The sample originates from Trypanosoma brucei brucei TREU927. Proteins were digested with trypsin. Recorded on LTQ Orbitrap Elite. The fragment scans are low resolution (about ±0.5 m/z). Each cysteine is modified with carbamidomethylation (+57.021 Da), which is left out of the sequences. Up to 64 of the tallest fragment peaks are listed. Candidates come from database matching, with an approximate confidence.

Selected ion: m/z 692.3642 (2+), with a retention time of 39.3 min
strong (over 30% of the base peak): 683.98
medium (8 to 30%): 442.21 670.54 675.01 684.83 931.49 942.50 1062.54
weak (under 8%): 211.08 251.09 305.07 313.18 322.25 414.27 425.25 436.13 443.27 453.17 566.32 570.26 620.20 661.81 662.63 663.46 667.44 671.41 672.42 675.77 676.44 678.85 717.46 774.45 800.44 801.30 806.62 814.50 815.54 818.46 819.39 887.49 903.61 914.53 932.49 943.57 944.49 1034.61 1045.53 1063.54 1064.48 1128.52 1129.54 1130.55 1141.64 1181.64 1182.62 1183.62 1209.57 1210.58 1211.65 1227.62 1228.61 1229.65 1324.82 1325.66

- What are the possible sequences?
  RVGEQFTLMFR, confident, 99%

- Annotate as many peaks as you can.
  305.07 y2-NH3 | 414.27 a4 | 425.25 b4-NH3 | 436.13 y3-NH3 | 442.21 b4 | 443.27 b4 iso1 | 453.17 y3 | 566.32 y4 | 570.26 b5 | 667.44 y5 | 800.44 b7-H2O | 801.30 b7-NH3 | 814.50 y6 | 818.46 b7 | 819.39 b7 iso1 | 931.49 b8 | 932.49 b8 iso1 | 942.50 y7 | 943.57 y7 iso1 | 1034.61 a9 | 1062.54 b9 | 1063.54 b9 iso1 | 1128.52 y9 | 1129.54 y9 iso1 | 1181.64 a10 | 1227.62 y10 | 1228.61 y10 iso1

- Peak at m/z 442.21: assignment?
  The peak at m/z 442.21 belongs to b4, i.e. the first 4 residues (RVGE), charge 1+.

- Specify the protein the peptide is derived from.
  Tubulin beta chain (TB927.1.2330, Q4GYY6), residues 380 to 390.

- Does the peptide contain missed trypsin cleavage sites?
  Cleavage did not occur after R1; the total is 1.